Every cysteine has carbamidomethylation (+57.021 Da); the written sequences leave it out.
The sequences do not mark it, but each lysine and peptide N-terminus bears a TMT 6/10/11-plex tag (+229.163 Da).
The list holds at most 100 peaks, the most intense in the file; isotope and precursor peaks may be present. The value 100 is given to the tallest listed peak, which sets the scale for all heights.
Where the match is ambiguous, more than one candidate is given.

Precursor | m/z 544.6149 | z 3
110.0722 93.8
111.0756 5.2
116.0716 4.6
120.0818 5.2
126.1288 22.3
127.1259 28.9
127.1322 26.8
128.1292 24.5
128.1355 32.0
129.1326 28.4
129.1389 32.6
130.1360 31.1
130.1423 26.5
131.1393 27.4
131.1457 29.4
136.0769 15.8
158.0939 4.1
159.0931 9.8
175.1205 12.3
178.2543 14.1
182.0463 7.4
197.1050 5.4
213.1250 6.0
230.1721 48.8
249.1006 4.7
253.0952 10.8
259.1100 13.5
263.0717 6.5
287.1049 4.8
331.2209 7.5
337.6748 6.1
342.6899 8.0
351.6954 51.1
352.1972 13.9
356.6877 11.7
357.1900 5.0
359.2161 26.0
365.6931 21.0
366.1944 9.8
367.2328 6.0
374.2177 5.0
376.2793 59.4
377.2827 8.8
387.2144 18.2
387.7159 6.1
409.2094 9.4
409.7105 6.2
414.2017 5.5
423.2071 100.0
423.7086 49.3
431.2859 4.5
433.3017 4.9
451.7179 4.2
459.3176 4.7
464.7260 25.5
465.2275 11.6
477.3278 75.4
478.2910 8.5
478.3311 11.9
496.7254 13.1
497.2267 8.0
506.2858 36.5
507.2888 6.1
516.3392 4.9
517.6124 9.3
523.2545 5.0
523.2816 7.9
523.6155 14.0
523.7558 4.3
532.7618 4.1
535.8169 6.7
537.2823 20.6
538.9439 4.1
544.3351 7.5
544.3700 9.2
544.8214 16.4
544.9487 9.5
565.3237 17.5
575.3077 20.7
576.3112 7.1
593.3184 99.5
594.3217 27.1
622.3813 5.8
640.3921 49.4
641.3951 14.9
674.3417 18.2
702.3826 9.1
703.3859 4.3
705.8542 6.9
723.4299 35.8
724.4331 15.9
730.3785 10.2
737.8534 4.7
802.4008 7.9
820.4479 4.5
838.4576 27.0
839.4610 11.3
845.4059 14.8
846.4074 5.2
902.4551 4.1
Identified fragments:
ion	m/z
y1	376.2793
y2	477.3278
y3	640.3921
y5	902.4551
b1	359.2161
b2	506.2858
b3	593.3184
b4	730.3785
b4 2+	365.6931
b5	845.4059
b5 2+	423.2071
b6 2+	496.7254
y2-H2O	459.3176
y3-H2O	622.3813
y4-CH4SO	723.4299
y5-CH4SO	838.4576
b3-H2O	575.3077
b4-H2O 2+	356.6877
b5-H2O 2+	414.2017
a1	331.2209
a2	478.2910
a3	565.3237
a4	702.3826
p-CH4SO 3+	523.2816
p-NH3 3+	538.9439
HD internal	253.0952
DM(ox) internal	263.0717
immonium H	110.0722
immonium F	120.0818
immonium Y	136.0769
cleaved tag	230.1721
reporter	126.1288
reporter	127.1259
reporter	127.1322
reporter	128.1292
reporter	128.1355
reporter	129.1326
reporter	129.1389
reporter	130.1360
reporter	130.1423
reporter	131.1393
reporter	131.1457
immonium H M+1	111.0756
b4-H2O 2+ M+1	357.1900
b4 2+ M+1	366.1944
y1 M+1	377.2827
b5 2+ M+1	423.7086
y2 M+1	478.3311
b6 2+ M+1	497.2267
b2 M+1	507.2888
p-CH4SO 3+ M+1	523.6155
b3-H2O M+1	576.3112
b3 M+1	594.3217
y3 M+1	641.3951
a4 M+1	703.3859
y4-CH4SO M+1	724.4331
y5-CH4SO M+1	839.4610
b5 M+1	846.4074
Rank 1: EFSHDM(ox)YTK - confident
Modified residues: oxidation on M6 | Elemental formula: C67[13C]8H112N14[15N]2O22S | Error: +9.9 ppm | Intensity explained: 77% | Organism: Desulfitobacterium hafniense | Measured neutral mass: 1630.823 Da

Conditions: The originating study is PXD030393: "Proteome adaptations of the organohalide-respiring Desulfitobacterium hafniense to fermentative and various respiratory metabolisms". The sample under study is from Desulfitobacterium hafniense DCB-2. Recorded for this sample: strain: DCB-2; material: cells; extract: OFF-Gel peptide fraction; fraction: 05. The proteins were cleaved with trypsin. Fragmentation: HCD; instrument: Orbitrap Fusion Lumos.